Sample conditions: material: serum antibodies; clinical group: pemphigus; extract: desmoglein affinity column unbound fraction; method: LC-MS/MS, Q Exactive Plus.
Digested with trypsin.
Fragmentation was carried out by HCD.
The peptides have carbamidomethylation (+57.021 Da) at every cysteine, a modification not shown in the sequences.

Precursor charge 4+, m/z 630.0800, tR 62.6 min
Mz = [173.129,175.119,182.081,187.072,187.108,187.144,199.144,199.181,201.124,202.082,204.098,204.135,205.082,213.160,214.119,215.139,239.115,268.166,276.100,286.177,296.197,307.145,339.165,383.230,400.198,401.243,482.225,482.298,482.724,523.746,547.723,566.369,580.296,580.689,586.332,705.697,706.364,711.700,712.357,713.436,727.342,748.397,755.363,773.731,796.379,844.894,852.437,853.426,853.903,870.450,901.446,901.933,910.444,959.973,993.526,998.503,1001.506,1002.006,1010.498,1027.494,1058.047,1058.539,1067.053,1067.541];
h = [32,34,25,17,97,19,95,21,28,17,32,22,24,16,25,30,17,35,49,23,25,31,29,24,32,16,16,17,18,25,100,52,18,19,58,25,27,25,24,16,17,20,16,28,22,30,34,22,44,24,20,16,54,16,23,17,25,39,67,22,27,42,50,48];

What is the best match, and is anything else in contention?
VVSVLTVLHQDWLN[Deamidated]GKEYKCK, 90%

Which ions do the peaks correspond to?
199.144 -> b2; 268.166 -> b3-H2O; 286.177 -> b3; 307.145 -> y2; 401.243 -> int SVLT; 580.296 -> y4-H2O; 711.700 -> y17^3+; 727.342 -> y5; 773.731 -> y19^3+; 844.894 -> y13-H2O^2+; 853.903 -> y13^2+; 901.446 -> y14-H2O^2+; 901.933 -> y14-NH3^2+; 910.444 -> y14^2+; 959.973 -> y15^2+; 1001.506 -> y16-H2O^2+; 1002.006 -> y16-H2O^2+ iso1; 1010.498 -> y16^2+; 1027.494 -> y8; 1058.047 -> y17-H2O^2+; 1058.539 -> y17-NH3^2+; 1067.053 -> y17^2+

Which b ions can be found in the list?
b2 and b3.

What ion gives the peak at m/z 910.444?
At m/z 910.444 the ion is y14^2+, which denotes the last 14 residues (LHQDWLNGKEYKCK), charge 2+.

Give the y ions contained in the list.
y2, y5, y8, y13, y14, y15, y16, y17 and y19.

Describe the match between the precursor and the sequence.
The m/z calculates to 630.0847, so the error is -7.5 ppm.